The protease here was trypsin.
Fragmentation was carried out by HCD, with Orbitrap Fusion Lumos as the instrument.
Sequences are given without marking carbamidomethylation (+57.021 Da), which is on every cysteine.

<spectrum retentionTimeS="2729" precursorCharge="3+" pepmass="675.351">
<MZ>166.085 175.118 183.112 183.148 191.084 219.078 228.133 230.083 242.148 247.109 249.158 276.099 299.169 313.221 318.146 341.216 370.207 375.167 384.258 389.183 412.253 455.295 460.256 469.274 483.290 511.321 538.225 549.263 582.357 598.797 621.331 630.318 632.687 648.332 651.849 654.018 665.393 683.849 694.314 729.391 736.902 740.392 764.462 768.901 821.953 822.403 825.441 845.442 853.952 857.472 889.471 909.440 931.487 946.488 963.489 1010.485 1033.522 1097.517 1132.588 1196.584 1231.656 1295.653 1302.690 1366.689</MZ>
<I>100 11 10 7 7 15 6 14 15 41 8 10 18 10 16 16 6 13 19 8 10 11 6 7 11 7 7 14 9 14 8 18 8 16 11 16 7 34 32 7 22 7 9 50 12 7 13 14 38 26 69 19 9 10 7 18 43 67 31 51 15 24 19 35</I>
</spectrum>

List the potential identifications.
VM(ox)AGLGIAVVSTSKGVM(ox)TDR
Match probability: 99%

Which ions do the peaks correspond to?
y1: 175.118
b2-CH4SO: 183.112
internal-M(ox)A-CO: 191.084
internal-M(ox)A: 219.078
internal-GLG: 228.133
internal-AGL: 242.148
b2: 247.109
internal-M(ox)AG: 276.099
internal-AGLG: 299.169
b3: 318.146
internal-GLGI: 341.216
b4: 375.167
internal-M(ox)AGL: 389.183
y4: 538.225
y10++: 549.263
y11++: 598.797
y6-CH4SO: 630.318
y12++: 648.332
y13-CH4SO++: 651.849
precursor-CH4SO+++: 654.018
b8-CH4SO: 665.393
y13++: 683.849
y6: 694.314
b8: 729.391
y15-CH4SO++: 736.902
y14++: 740.392
b9-CH4SO: 764.462
y15++: 768.901
y17-CH4SO++: 821.953
y7: 822.403
y16++: 825.441
y17-NH3++: 845.442
y17++: 853.952
y18-CH4SO++: 857.472
y18++: 889.471
y8: 909.440
y9-CH4SO: 946.488
y9: 1010.485
y10-CH4SO: 1033.522
y10: 1097.517
y11-CH4SO: 1132.588
y11: 1196.584
y12-CH4SO: 1231.656
y12: 1295.653
y13-CH4SO: 1302.690
y13: 1366.689

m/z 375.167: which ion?
At m/z 375.167 the ion is b4, which denotes the first 4 residues (VMAG), charge 1+.

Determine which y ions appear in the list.
y1, y4, y6, y7, y8, y9, y10, y11, y12, y13, y14, y15, y16, y17 and y18.

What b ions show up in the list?
b2, b3, b4 and b8.